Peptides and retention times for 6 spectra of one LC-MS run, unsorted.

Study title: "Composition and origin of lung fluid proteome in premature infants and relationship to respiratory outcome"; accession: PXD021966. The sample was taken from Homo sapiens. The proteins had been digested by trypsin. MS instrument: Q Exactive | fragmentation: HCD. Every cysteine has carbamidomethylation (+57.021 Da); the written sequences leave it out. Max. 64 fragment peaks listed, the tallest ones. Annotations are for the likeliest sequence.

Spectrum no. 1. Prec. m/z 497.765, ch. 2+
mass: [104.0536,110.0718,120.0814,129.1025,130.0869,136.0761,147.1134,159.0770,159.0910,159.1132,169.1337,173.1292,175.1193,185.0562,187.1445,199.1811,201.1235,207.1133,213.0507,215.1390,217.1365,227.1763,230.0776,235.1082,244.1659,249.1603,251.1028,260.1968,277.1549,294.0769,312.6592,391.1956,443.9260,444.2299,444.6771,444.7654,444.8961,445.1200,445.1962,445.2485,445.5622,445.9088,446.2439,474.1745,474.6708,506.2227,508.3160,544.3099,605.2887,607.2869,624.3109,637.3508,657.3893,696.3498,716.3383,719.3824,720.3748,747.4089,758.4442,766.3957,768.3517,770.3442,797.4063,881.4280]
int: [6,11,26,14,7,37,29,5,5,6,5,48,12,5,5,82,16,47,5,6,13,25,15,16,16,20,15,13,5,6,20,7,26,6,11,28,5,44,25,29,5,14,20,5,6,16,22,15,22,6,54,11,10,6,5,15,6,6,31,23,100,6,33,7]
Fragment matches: {"Y immonium": 136.08, "y1": 175.12, "a2": 199.18, "b2": 227.18, "y3": 391.20, "y4": 506.22, "y5": 605.29, "y6": 768.35, "y7": 881.43}
ID: LIYVDESR
Estimated confidence: 99%
RT: 43.7 min

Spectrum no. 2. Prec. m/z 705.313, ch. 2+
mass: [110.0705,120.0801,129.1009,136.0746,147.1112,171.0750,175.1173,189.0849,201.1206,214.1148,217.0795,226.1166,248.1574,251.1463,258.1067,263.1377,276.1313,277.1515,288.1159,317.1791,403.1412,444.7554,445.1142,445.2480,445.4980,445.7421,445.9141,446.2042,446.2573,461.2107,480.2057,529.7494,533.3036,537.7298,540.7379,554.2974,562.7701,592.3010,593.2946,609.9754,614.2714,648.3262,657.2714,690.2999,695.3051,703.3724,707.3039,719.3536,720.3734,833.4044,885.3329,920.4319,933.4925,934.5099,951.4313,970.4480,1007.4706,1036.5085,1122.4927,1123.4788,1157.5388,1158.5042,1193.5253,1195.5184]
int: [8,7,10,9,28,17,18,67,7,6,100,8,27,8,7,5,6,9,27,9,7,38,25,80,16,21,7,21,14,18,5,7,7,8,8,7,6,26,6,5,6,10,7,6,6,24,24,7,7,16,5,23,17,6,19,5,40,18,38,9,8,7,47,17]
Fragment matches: {"y1-H2O": 129.10, "y1": 147.11, "a2": 189.08, "int. VT": 201.12, "b2": 217.08, "y2": 248.16, "b3": 288.12, "b4": 403.14, "y4": 533.30, "y5": 648.33, "y7": 833.40, "y8": 920.43, "y9": 1007.47, "y10": 1122.49, "y11": 1193.53}
ID: SEADSSNADWVTK
Estimated confidence: 99%
RT: 41.1 min

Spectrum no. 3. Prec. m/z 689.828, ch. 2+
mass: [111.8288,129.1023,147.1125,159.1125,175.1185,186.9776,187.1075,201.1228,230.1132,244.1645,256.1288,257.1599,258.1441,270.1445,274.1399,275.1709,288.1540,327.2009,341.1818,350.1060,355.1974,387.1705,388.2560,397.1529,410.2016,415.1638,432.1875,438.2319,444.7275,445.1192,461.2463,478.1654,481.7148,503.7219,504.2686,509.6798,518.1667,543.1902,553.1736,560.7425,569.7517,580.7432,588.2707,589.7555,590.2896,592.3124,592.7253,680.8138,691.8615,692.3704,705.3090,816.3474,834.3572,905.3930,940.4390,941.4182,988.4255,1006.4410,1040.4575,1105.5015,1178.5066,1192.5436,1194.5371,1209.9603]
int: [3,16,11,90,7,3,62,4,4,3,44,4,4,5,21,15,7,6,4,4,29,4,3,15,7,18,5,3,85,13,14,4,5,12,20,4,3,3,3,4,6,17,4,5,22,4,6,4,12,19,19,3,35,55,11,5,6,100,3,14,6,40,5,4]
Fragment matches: {"a2": 159.11, "y1": 175.12, "b2": 187.11, "int. VT": 201.12, "int. TQ": 230.11, "b3-H2O": 256.13, "int. SVT-H2O": 270.14, "b3": 274.14, "int. SVT": 288.15, "b4-H2O": 355.20, "y4": 461.25, "y9^2": 503.72, "y5": 590.29, "p-H2O^2": 680.81, "y6": 705.31, "y7-H2O": 816.35, "y7": 834.36, "y8": 905.39, "y9-H2O": 988.43, "y9": 1006.44, "y10": 1105.50, "y11": 1192.54}
ID: SVSVTAEDEGTQR
Estimated confidence: 99%
RT: 33.1 min

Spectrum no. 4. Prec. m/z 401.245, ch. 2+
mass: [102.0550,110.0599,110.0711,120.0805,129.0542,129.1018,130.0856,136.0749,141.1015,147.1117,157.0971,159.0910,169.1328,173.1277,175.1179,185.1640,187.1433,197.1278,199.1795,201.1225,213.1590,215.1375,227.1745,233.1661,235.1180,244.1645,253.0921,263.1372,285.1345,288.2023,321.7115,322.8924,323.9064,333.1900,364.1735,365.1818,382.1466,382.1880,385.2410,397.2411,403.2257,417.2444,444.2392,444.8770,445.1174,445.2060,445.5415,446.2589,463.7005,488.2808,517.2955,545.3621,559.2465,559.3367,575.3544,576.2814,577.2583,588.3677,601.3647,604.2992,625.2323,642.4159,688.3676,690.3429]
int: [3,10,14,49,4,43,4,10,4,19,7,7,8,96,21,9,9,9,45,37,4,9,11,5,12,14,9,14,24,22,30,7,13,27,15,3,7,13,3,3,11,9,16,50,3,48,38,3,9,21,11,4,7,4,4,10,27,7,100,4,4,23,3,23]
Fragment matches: {"E immonium": 102.06, "a2": 173.13, "y1": 175.12, "b2": 201.12, "y2": 288.20, "b4": 385.24, "y3": 417.24, "y4": 488.28, "y5": 601.36}
ID: TVLAELR
Estimated confidence: 98%
RT: 44.4 min

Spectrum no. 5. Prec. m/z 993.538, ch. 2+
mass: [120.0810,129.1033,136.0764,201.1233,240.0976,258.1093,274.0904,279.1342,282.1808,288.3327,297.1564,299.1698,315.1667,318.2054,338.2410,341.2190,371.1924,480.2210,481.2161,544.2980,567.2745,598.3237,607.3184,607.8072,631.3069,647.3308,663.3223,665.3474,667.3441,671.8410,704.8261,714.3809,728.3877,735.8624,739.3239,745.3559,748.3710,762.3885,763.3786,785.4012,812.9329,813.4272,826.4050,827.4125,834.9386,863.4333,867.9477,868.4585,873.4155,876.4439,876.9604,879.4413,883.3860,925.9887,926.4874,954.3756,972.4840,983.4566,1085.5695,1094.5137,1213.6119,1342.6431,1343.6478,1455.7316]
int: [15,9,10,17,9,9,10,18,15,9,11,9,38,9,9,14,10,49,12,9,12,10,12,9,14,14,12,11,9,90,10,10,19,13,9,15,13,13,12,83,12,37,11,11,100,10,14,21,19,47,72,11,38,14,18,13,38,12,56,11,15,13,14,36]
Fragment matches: {"a2": 129.10, "int. VT": 201.12, "int. QE-H2O": 240.10, "int. QE": 258.11, "int. PAQ": 297.16, "int. AQV": 299.17, "int. NVT": 315.17, "y3": 318.21, "int. QVL": 341.22, "int. LQE": 371.19, "b5": 480.22, "b12-H2O^2": 598.32, "b12^2": 607.32, "b13-NH3^2": 663.32, "b13^2": 671.84, "b14^2": 728.39, "b8": 745.36, "b15^2": 785.40, "b16^2": 834.94, "b9": 873.42, "b17-H2O^2": 876.44, "b17-NH3^2": 876.96, "b18-H2O^2": 925.99, "b18-NH3^2": 926.49, "b10": 972.48, "b11": 1085.57, "b12": 1213.61, "b14": 1455.73}
ID: VGAHDPPAQVLQELNVTVV
Estimated confidence: 99%
RT: 82.5 min

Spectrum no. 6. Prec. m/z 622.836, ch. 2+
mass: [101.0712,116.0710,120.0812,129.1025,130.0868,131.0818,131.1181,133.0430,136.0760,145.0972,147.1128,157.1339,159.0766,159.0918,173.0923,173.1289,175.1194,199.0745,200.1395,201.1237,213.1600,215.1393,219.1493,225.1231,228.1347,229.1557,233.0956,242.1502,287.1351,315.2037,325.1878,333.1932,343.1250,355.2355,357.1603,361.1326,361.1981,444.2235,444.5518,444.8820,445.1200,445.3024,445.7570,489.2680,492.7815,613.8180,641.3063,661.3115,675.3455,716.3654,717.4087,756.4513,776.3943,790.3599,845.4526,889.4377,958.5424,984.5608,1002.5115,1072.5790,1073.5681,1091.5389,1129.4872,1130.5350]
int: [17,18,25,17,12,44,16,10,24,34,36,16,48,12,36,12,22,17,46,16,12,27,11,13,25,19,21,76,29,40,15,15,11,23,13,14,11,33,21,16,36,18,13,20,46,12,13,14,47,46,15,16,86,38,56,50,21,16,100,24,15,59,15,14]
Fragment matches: {"Q immonium": 101.07, "y1-H2O": 129.10, "y1-NH3": 130.09, "a2": 145.10, "y1": 147.11, "W immonium": 159.09, "b2": 173.09, "b3": 287.14, "y2": 333.19, "y7": 845.45, "y8": 958.54, "y9": 1072.58}
ID: TANLEAQALWK
Estimated confidence: 90%
RT: 57.0 min